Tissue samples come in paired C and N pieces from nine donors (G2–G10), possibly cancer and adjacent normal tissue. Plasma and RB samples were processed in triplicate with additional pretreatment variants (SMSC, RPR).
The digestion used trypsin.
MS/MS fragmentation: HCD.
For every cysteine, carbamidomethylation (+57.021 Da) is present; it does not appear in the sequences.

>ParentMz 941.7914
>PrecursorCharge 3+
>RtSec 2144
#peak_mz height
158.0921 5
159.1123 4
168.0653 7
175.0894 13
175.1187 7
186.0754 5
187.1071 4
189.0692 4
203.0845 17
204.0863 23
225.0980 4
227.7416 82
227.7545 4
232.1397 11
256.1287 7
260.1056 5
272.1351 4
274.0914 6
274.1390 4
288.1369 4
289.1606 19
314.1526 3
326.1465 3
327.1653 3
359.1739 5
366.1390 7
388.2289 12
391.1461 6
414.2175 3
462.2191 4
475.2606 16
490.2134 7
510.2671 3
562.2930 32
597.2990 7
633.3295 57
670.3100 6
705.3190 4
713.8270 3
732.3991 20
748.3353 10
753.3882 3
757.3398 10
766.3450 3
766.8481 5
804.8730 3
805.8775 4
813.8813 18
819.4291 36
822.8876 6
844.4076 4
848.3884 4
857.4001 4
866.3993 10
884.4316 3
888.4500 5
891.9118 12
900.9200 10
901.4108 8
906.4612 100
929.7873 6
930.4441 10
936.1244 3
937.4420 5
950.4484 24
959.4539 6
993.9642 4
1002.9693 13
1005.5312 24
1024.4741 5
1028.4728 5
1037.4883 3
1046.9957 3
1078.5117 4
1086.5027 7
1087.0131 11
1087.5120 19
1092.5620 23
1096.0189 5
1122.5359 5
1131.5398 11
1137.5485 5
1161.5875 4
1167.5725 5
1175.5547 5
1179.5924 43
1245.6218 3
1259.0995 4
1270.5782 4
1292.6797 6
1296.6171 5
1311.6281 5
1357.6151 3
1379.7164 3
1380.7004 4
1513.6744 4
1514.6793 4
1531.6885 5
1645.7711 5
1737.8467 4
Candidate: MAMGVSALTHSPSSSSISSVSSVASSVGGR
Match probability: 0.99
Could also be: none found
Calculated monoisotopic mass: 2822.3539 Da
Error: -0.5 ppm
Share of listed intensity explained: 73%
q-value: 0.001
Neutral mass: 2822.352 Da
Marked peaks: y1-NH3 (158.0921), internal VS-CO (159.1123), a2 (175.0894), y1 (175.1187), internal VS (187.1071), internal MG (189.0692), b2 (203.0845), internal HS (225.0980), y2 (232.1397), internal SSV-H2O (256.1287), internal AMG (260.1056), y3-NH3 (272.1351), internal SSV (274.1390), internal MGV (288.1369), y3 (289.1606), internal THS (326.1465), internal AMGV (359.1739), y4 (388.2289), b4 (391.1461), a5 (462.2191), y5 (475.2606), b5 (490.2134), y6 (562.2930), y7 (633.3295), b14-H2O²⁺ (670.3100), b15-H2O²⁺ (713.8270), y8 (732.3991), b16-H2O²⁺ (757.3398), b16²⁺ (766.3450), b16²⁺+i (766.8481), b17-H2O²⁺ (813.8813), y9 (819.4291), b17²⁺ (822.8876), b9-H2O (844.4076), b18-H2O²⁺ (857.4001), b18²⁺ (866.3993), y10-H2O (888.4500), b19-H2O²⁺ (900.9200), y10 (906.4612), b20-H2O²⁺ (950.4484), b20²⁺ (959.4539), b21-H2O²⁺ (993.9642), b21²⁺ (1002.9693), y11 (1005.5312), b22-H2O²⁺ (1037.4883), b11 (1086.5027), b23-H2O²⁺ (1087.0131), b23-H2O²⁺+i (1087.5120), y12 (1092.5620), b23²⁺ (1096.0189), b24-H2O²⁺ (1122.5359), b24²⁺ (1131.5398), y13-H2O (1161.5875), y25²⁺ (1167.5725), y13 (1179.5924), y27²⁺ (1245.6218), b27-H2O²⁺ (1259.0995), b13 (1270.5782), y14 (1292.6797), b28²⁺ (1296.6171), b14 (1357.6151), y15 (1379.7164), b16-H2O (1513.6744), b16-H2O+i (1514.6793), b16 (1531.6885), y19 (1737.8467)